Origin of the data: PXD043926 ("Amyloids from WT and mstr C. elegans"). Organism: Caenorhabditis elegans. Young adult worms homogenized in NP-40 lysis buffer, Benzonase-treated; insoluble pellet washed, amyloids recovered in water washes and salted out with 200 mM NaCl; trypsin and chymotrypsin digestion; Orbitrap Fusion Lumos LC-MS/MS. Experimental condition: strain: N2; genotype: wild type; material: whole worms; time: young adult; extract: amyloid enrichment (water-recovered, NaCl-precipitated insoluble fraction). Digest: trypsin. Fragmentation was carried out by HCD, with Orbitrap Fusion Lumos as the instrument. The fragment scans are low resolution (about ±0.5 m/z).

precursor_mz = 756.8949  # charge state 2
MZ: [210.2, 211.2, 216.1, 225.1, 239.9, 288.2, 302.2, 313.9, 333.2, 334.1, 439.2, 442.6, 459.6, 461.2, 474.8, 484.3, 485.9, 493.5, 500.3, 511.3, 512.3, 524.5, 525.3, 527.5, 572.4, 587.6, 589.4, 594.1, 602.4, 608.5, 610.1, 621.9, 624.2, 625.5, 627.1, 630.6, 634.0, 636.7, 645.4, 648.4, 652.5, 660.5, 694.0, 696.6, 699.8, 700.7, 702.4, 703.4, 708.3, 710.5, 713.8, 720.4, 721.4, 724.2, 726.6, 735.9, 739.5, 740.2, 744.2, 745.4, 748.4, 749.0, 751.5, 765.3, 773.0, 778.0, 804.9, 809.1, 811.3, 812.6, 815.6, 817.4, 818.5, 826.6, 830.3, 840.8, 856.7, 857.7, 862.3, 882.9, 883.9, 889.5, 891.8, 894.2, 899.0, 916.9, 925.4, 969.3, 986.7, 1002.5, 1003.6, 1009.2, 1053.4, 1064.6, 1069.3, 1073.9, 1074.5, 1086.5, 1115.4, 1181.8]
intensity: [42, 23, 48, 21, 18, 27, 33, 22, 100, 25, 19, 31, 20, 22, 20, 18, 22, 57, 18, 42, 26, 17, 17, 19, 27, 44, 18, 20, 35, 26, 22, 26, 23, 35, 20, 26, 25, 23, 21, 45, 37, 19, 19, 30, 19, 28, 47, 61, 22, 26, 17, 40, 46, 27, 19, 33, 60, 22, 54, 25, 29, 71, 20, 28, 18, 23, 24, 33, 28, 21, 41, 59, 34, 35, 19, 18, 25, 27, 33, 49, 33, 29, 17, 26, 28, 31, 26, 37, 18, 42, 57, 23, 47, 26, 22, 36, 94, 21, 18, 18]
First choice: [-17.0265]-QLSKANADIQQWK (very strong, 99%)
Elemental formula: C67H105N19O21; Calculated mass: 1511.7732 Da; Mass error: +1.3 ppm; Matched intensity: 13%; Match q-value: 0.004; Protein match: Myosin-4 (unc-54, P02566); Organism: Caenorhabditis elegans; Precursor neutral mass: 1511.775 Da; Residues whose order the peaks leave open: Q1-L2, S3-A5, N6-A7, W12-K13
Peak labels: 225.1 [b2] | 333.2 [y2] | 461.2 [y3] | 511.3 [b5] | 589.4 [y4] | 702.4 [y5] | 811.3 [b8] | 817.4 [y6] | 818.5 [y6 13C] | 1002.5 [y8]